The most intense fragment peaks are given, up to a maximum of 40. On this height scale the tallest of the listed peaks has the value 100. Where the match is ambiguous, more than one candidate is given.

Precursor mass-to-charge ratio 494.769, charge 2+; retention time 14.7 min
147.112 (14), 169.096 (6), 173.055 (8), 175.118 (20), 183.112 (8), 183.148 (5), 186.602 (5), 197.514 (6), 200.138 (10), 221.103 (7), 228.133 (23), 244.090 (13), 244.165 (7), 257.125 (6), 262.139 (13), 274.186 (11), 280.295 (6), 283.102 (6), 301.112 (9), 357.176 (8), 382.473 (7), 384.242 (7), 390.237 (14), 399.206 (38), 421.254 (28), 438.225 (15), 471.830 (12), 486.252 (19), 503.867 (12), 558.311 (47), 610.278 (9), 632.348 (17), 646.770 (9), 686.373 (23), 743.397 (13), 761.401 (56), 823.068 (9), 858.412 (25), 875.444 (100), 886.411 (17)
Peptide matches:
1) INEELKDK (prob. 99%)
Monoisotopic mass: 987.5237 Da
Intensity explained: 48%
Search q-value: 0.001
Measured neutral mass: 987.523 Da
Assignments:
* 147.112 = y1
* 200.138 = a2
* 228.133 = b2
* 244.090 = internal-NE
* 262.139 = y2
* 357.176 = b3
* 390.237 = y3
* 438.225 = y7²⁺
* 486.252 = precursor-NH3²⁺
* 743.397 = y6-H2O
* 761.401 = y6
* 858.412 = y7-NH3
* 875.444 = y7
Further peaks fit a co-eluting peptide: GDQQHFVR, charge 2, m/z 493.74; its peaks: b2 173.055, y1 175.118, y2 274.186, b3 301.112, y3 421.254, y4 558.311, y5 686.373

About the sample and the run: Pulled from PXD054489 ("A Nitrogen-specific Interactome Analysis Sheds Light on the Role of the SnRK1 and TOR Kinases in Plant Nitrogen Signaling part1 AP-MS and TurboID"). Organism(s): Arabidopsis thaliana. Sample details: strain: PSB-D cell culture; material: cell suspension culture cells. Cleaved with trypsin. MS instrument: Q Exactive.